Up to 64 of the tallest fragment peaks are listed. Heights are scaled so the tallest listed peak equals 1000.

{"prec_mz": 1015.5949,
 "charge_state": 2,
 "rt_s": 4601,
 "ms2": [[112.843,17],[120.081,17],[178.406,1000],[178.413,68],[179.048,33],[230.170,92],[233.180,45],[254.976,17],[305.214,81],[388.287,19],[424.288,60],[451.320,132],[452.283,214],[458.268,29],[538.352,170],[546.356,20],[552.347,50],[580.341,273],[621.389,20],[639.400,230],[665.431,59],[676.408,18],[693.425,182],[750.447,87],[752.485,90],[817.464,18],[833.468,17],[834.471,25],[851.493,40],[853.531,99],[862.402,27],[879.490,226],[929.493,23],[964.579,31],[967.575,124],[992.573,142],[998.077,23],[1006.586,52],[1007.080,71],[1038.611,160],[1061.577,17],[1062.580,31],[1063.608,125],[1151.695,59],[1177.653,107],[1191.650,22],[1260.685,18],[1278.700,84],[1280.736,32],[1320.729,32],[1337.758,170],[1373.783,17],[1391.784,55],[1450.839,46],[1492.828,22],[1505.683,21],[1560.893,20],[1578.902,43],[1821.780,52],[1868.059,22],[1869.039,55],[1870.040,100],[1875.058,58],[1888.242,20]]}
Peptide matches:
  (tmtpro)-FQIGELANTLTSK(tmtpro) - confident
Modified residues: a TMTpro tag on the N-terminus and a TMTpro tag on K13; Chemical formula: C79[13C]14H154N18[15N]4O27; Monoisotopic mass: 2029.1705 Da; Mass error: +2.3 ppm; Share of listed intensity explained: 65%; Species: Homo sapiens; Neutral mass: 2029.175 Da; Order not fixed by the main ion series: none
Identified fragments:
b2: 580.34
y3: 639.40
b5: 879.49
b1: 452.28
b3: 693.43
y10: 1337.76
y2: 538.35
y7: 1038.61
b6: 992.57
y1: 451.32
b7: 1063.61
y6: 967.58
b8: 1177.65
y5: 853.53
y4: 752.49
b4: 750.45
b9: 1278.70
whole tag: 305.21
precursor-17^2+: 1007.08
a1: 424.29
y8: 1151.70
a3: 665.43
b10: 1391.78
precursor-18^2+: 1006.59
a2: 552.35
y11: 1450.84
y12: 1578.90
a5: 851.49
y10-17: 1320.73
y9: 1280.74
a6: 964.58
b11: 1492.83
y3-18: 621.39
y12-18: 1560.89
b9-18: 1260.69
immonium F: 120.08
b10-18: 1373.78

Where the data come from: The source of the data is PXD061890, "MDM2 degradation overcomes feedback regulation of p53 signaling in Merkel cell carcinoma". The sample was taken from Homo sapiens. Cleaved with trypsin. Instrument = Orbitrap Fusion Lumos; fragmentation = HCD.